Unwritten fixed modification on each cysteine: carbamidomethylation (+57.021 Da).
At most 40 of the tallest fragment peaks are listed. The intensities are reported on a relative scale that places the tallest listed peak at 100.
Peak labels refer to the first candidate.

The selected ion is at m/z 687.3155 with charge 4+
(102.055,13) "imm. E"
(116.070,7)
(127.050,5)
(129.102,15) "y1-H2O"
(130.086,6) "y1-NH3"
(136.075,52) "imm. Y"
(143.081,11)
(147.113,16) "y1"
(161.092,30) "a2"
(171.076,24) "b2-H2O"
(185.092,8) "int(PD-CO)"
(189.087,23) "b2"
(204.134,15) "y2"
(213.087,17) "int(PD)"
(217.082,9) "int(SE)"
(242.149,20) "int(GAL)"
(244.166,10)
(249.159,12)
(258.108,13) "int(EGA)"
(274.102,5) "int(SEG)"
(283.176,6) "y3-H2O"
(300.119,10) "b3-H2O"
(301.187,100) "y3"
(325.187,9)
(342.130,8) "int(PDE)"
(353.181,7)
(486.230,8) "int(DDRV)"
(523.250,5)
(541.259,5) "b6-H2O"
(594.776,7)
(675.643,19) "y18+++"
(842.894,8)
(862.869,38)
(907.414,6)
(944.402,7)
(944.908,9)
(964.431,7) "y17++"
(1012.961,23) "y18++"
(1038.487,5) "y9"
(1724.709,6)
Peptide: TSEGALYPDETTDAEKHDDRVDPGK - fairly confident
Molecular formula: C114H176N32O47
Calculated monoisotopic mass: 2745.2366 Da
Error: -1.3 ppm
Share of listed intensity explained: 76%
Cleavages seen: 7 of 24
Protein match: ferroxidase (cp, A0A1S3KL83)
Protein positions: 132-156
Taxon: Salmo salar
Neutral mass: 2745.233 Da
Stretches of unproven order: T1-S2, E3-Y7, D9-K16, H17-D22

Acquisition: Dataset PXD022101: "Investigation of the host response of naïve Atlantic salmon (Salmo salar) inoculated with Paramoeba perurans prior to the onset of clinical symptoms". organism=Salmo salar. Recorded for this sample: material: blood serum. enzyme=trypsin. Tandem mass spectra were obtained on Q Exactive by means of HCD fragmentation.